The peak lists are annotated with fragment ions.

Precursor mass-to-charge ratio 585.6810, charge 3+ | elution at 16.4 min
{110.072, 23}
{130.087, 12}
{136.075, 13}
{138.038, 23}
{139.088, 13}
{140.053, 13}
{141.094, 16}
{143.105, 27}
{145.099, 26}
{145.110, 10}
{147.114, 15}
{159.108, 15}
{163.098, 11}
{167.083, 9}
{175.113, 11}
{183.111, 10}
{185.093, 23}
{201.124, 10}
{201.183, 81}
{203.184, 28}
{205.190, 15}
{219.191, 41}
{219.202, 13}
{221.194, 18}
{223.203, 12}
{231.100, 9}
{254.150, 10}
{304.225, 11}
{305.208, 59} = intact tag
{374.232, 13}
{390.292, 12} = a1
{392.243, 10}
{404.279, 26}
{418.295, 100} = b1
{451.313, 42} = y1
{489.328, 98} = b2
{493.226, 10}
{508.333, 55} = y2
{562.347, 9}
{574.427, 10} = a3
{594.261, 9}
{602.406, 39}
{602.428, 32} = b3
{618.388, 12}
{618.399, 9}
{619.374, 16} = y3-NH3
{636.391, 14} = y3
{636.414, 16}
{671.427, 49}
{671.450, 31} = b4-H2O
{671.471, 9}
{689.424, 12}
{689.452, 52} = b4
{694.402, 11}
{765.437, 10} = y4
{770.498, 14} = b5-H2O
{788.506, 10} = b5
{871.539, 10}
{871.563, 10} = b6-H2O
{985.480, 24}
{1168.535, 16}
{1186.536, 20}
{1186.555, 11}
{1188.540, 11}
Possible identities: {"[iTRAQ8plex]-LALSVTTEQGK[iTRAQ8plex]": "confident, 99%"}
Error: -10.7 ppm | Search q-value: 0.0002 | Neutral mass: 1754.021 Da

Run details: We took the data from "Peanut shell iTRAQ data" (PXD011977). The analysed material came from Arachis hypogaea. The sample: run type: fraction series; material: shell; extract: high-pH reversed-phase peptide fraction; itraq channels: mixed treatment conditions. The protein sample was treated with trypsin for digestion. Measurements were performed with TripleTOF 5600 as the instrument.